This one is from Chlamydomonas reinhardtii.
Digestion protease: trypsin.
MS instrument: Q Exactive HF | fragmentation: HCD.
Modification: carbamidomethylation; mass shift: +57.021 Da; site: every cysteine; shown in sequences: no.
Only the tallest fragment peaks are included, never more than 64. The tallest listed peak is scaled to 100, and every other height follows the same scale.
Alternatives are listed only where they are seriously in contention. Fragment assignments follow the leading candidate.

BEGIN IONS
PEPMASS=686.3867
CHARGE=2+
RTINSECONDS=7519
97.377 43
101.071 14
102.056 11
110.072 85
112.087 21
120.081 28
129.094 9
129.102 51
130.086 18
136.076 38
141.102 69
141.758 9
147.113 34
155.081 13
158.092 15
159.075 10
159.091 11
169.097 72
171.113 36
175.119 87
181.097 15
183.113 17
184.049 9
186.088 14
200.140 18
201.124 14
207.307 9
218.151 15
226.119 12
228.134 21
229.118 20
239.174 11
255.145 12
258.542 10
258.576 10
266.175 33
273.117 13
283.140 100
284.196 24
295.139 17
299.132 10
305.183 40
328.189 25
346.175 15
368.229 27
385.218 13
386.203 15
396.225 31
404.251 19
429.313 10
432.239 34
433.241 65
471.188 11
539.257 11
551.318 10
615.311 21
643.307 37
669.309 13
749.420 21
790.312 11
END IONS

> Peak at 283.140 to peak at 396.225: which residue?
The interval measures 113.085 and matches leucine or isoleucine (L/I), residue mass 113.084.

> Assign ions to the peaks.
147.11  y1
218.15  y2
305.18  y3
404.25  y4
551.32  y5
749.42  y7
432.24  y8++
169.10  b2
283.14  b3
396.23  b4
129.10  y1-H2O
130.09  y1-NH3
200.14  y2-H2O
201.12  y2-NH3
141.10  a2
255.15  a3
368.23  a4
346.18  internal PTF
120.08  immonium F

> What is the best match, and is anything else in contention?
PANILNPTFVSAK (secure)

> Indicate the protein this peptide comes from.
Uncharacterized protein (CHLRE_09g392867v5, A0A2K3DCH9), residues 1024 to 1036; the same sequence is also encoded elsewhere (other genes: 1).

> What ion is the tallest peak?
m/z 283.140 is labelled b3, which refers to the first 3 residues (PAN), charge 1+.